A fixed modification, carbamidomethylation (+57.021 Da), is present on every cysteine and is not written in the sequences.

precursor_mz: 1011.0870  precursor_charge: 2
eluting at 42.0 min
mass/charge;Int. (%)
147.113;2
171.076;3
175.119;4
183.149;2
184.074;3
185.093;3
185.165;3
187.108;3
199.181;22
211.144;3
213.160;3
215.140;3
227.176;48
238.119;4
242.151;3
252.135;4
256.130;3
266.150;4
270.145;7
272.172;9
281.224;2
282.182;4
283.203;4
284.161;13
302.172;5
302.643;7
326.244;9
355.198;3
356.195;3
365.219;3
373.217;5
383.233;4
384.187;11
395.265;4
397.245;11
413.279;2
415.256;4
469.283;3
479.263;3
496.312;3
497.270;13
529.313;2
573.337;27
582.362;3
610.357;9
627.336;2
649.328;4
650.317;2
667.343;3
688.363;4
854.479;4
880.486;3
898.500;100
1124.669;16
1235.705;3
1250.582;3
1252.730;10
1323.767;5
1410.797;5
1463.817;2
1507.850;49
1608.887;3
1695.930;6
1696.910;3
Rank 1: LLVSTPSAQLIPLDTVTPR (very strong)
Modified residues: none
Calculated monoisotopic mass: 2020.1568 Da
Intensity explained: 81%
Backbone bonds with an ion: 14 of 18
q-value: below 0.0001
Annotation: y1+ (175.119), int. IP-CO (183.149), int. PS (185.093), int. LV-CO (185.165), int. VS (187.108), a2+ (199.181), int. IP (211.144), int. LV (213.160), b2+ (227.176), int. PSA-H2O (238.119), int. QL (242.151), int. PSA (256.130), y2+ (272.172), int. TVT-H2O (284.161), int. TVT (302.172), b3+ (326.244), y3-NH3+ (356.195), y3+ (373.217), int. PSAQ (384.187), b4-H2O+ (395.265), b4+ (413.279), b5-H2O+ (496.312), int. PSAQL (497.270), y5+ (573.337), int. PSAQLI (610.357), int. PLDTVT (627.336), y6+ (688.363), b9-NH3+ (880.486), y8+ (898.500), y10+ (1124.669), y11-NH3+ (1235.705), y11+ (1252.730), y12+ (1323.767), y13+ (1410.797), y14+ (1507.850), y15+ (1608.887), y16+ (1695.930)

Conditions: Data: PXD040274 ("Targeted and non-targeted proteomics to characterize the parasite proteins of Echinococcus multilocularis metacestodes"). The origin of the sample is Echinococcus multilocularis. Sample details: material: metacestode vesicle tissue; method: nanoLC C18, Q Exactive, data-dependent label-free. The proteins were cleaved with trypsin. Note that fragmentation was by HCD.